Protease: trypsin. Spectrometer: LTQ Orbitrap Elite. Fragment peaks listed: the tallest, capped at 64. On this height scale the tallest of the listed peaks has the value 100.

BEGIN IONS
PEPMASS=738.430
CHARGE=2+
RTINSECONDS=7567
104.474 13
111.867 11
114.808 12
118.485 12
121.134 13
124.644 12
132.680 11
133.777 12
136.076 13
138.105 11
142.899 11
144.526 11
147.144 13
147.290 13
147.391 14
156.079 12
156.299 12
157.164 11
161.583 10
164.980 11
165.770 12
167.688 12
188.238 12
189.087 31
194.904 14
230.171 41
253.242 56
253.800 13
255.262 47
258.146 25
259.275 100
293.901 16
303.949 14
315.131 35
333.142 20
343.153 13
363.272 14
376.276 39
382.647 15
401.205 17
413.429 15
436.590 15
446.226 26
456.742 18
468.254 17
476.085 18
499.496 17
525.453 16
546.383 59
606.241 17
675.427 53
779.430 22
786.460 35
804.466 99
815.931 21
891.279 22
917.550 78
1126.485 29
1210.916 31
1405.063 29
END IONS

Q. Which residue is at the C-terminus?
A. Lysine (K).

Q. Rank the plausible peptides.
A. STSGLLIEEAVK[TMT6plex]
Confidence: 99%

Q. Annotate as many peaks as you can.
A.
y1: 376.276
y3: 546.383
y4: 675.427
y5: 804.466
y6: 917.550
b2: 189.087
b4: 333.142
b5: 446.226
y5-H2O: 786.460
b4-H2O: 315.131
SGL internal: 258.146
whole tag: 230.171

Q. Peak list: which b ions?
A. b2, b4 and b5.